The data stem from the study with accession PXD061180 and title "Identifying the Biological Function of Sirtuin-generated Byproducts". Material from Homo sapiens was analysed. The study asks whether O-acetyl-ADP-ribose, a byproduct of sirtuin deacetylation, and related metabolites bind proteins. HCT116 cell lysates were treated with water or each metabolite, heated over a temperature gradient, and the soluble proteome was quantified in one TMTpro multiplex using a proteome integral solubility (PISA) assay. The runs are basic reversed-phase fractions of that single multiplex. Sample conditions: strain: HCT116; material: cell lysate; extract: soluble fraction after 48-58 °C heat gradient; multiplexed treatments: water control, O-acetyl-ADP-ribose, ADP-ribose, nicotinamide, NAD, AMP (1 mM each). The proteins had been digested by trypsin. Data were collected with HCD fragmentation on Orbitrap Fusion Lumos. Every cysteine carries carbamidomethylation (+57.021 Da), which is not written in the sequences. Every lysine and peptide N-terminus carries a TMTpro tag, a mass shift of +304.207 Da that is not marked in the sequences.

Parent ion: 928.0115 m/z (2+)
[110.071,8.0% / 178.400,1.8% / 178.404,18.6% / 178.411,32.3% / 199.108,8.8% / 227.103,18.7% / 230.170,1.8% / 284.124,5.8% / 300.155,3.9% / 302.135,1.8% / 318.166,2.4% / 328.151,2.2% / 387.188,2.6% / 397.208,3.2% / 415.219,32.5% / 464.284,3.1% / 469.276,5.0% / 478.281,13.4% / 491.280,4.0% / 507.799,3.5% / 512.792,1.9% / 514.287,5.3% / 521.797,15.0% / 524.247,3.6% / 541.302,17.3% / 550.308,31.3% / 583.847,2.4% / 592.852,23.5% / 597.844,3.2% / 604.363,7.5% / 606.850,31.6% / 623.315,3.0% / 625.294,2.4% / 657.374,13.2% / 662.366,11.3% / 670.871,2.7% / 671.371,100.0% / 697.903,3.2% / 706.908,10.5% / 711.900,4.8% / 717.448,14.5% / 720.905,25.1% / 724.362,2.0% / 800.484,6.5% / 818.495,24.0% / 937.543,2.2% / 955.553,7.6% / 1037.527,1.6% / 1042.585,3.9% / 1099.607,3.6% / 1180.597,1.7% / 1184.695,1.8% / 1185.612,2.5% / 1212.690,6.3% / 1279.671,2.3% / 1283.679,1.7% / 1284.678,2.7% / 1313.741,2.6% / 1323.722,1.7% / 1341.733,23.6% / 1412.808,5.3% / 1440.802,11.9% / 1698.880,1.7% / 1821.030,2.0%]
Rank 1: GELLTHSGLEVPEGL
Match confidence: near certain
Not ruled out: none
Chemical formula: C76[13C]7H136N18[15N]2O27; Precursor mass error: +1.4 ppm; Intensity explained: 74%; Bond coverage: 11 of 14; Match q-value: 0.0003; Species: Homo sapiens; Neutral mass: 1854.008 Da; Order taken from the database: G1-E2, E13-L15
Peak identities: H immonium at 110.071; int PE-CO at 199.108; int PE at 227.103; int PEG at 284.124; y3-H2O at 300.155; y3 at 318.166; int SGLE at 387.188; y4-H2O at 397.208; y4 at 415.219; b2 at 491.280; b7-H2O^2 at 512.792; y5 at 514.287; b7^2 at 521.797; b8-H2O^2 at 541.302; b8^2 at 550.308; b9-H2O^2 at 597.844; b3 at 604.363; b9^2 at 606.850; b10-H2O^2 at 662.366; b10^2 at 671.371; b11-H2O^2 at 711.900; b4 at 717.448; b11^2 at 720.905; b5-H2O at 800.484; b5 at 818.495; b6-H2O at 937.543; b6 at 955.553; y10 at 1037.527; b7 at 1042.585; b8 at 1099.607; a9 at 1184.695; b9 at 1212.690; a10 at 1313.741; b10-H2O at 1323.722; b10 at 1341.733; a11 at 1412.808; b11 at 1440.802